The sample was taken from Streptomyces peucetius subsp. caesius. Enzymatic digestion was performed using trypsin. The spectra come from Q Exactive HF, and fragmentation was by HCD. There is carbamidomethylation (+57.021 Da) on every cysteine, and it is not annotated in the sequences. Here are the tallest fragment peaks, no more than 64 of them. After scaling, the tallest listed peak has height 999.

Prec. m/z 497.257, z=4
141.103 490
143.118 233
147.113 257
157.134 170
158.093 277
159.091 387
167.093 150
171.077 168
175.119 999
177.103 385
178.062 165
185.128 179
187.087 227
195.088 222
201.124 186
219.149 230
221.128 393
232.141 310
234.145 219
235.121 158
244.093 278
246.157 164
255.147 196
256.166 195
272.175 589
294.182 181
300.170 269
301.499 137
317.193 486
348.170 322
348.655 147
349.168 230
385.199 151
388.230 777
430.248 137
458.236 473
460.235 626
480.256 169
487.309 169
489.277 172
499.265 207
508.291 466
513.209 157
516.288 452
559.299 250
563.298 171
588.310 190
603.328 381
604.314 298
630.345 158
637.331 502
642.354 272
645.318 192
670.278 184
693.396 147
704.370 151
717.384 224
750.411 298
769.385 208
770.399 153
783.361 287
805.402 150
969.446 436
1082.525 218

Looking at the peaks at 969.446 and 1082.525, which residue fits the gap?
Difference 113.079, in line with leucine or isoleucine (L/I) (residue mass 113.084).

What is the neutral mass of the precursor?
Result 1984.999 Da; calc: (m/z − 1.00728) × 4.

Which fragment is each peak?
- 158.093: y1-NH3
- 159.091: immonium W
- 175.119: y1
- 246.157: y2
- 272.175: a2
- 300.170: b2
- 317.193: y3
- 388.230: y4
- 499.265: y5-NH3
- 516.288: y5
- 603.328: y6
- 704.370: y7
- 969.446: b9
- 1082.525: b10

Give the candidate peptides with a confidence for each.
- LWSSGHTEAIVTTSQAAAR, 99%

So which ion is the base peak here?
That peak, m/z 175.119, is y1: the last residue (R), charge 1+.

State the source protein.
Gamma-glutamyl phosphate reductase (proA, A0ABY6I536), residues 349 to 367.

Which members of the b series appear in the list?
b2, b9 and b10.

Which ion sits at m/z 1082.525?
That's b10 at m/z 1082.525, in other words the first 10 residues (LWSSGHTEAI), charge 1+.